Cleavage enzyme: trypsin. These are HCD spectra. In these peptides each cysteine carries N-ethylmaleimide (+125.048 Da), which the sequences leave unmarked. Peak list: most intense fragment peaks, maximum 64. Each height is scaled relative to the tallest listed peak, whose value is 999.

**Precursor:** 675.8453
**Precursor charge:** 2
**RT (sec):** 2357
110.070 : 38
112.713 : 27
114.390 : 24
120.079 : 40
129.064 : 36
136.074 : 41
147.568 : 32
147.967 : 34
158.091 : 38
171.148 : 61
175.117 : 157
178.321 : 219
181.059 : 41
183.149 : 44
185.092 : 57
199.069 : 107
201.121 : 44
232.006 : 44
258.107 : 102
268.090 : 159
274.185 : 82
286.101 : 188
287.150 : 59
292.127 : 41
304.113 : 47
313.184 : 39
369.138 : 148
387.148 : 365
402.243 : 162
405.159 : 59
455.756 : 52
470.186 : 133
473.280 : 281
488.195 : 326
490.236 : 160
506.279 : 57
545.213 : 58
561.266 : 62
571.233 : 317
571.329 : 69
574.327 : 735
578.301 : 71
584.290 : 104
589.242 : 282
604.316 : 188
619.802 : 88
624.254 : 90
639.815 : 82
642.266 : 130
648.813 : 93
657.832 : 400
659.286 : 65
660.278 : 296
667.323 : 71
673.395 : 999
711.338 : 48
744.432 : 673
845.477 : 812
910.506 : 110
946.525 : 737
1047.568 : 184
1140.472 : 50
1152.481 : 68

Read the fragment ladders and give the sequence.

The precursor, m/z 675.8453 with charge state 2+, has neutral mass 1349.676 Da.

y series read C-terminus first; origin at water plus a proton (19.018):
y1 175.117: +156.099 = R
y2 274.185: +99.068 = V
y3 402.243: +128.058 = Q
y4 473.280: +71.037 = A
y5 574.327: +101.047 = T
y6 673.395: +99.068 = V
y7 744.432: +71.037 = A
y8 845.477: +101.045 = T
y9 946.525: +101.048 = T
y10 1047.568: +101.043 = T
Difference between MH+ and the last y ion: 303.12 = a gap, not read here

Start at 1.007 (a proton) and follow the b series from the N-terminus:
b ion 304.113: +303.106 = a gap, not read here
b ion 405.159: +101.046 = T

Partial sequence: <303.106>TTTAVTAQVR.

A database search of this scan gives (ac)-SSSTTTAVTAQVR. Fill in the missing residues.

303.106 = (ac)-SSS (calculated 303.107)
The peptide's calculated mass is 1349.679 Da.

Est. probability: 99%
Peak identities:
- y1, 175.117
- y2, 274.185
- y3, 402.243
- y4, 473.280
- y5, 574.327
- y6, 673.395
- y7, 744.432
- y8, 845.477
- y9, 946.525
- y10, 1047.568
- b3, 304.113
- b4, 405.159
- y1-NH3, 158.091
- b2-H2O, 199.069
- b3-H2O, 286.101
- b4-H2O, 387.148
- b5-H2O, 488.195
- b6-H2O, 589.242
- b7-H2O, 660.278
- p-NH3++, 667.323
- int VT, 201.121